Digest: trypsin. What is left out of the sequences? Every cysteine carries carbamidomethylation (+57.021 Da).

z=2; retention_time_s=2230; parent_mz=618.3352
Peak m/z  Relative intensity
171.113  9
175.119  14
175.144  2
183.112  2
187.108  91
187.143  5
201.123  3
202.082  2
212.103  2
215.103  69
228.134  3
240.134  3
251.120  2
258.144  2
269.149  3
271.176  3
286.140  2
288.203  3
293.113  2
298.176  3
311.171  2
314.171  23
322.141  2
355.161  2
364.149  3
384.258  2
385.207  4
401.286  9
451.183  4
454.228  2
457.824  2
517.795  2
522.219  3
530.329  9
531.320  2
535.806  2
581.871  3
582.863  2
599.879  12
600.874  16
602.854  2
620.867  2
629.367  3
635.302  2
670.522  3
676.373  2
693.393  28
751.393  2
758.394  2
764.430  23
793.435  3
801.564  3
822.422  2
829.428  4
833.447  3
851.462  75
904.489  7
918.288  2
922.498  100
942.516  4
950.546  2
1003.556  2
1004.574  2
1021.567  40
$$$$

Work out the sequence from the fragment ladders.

Precursor record: m/z 618.3352 | charge 2+ | neutral mass 1234.656 Da.

y series, reading in from the C-terminus, initial value water plus a proton (19.018):
y1 175.119: +156.101 = R
y2 288.203: +113.084 = L/I
y3 401.286: +113.083 = L/I
y4 530.329: +129.043 = E
y5 693.393: +163.064 = Y
y6 764.430: +71.037 = A
y7 851.462: +87.032 = S
y8 922.498: +71.036 = A
y9 1021.567: +99.069 = V
Subtracting the last y ion from MH+: 214.10 = perhaps D + V (order unknown)

b series, read from the N-terminus, beginning at a proton (1.007):
b2 215.103: +214.096 = perhaps D + V (order unknown)
b3 314.171: +99.068 = V
b4 385.207: +71.036 = A

What the steps support is [214.096]VASAYELLR; they leave the rest open. I and L are not distinguished.

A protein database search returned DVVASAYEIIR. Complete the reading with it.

214.096 Da is DV, whose residues add up to 214.095.
Peptide mass: 1234.656 Da (calculated).

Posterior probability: 0.99
Matched peaks: 922.498 y8; 187.108 a2; 851.462 y7; 215.103 b2; 1021.567 y9; 693.393 y5; 764.430 y6; 314.171 b3; 175.119 y1; 530.329 y4; 401.286 y3; 904.489 y8-H2O; 385.207 b4; 451.183 internal SAYE; 288.203 y2; 833.447 y7-H2O; 271.176 y2-NH3; 240.134 internal VAS-H2O; 364.149 internal AYE; 258.144 internal VAS; 1003.556 y9-H2O; 293.113 internal YE; 384.258 y3-NH3; 454.228 b5-H2O; 322.141 internal SAY
Likely co-fragmented peptide: IGGVQQDTILAEGLHFR (3+, m/z 618.67): 171.113 b2; 228.134 b3; 758.394 y6; 829.428 y7; 942.516 y8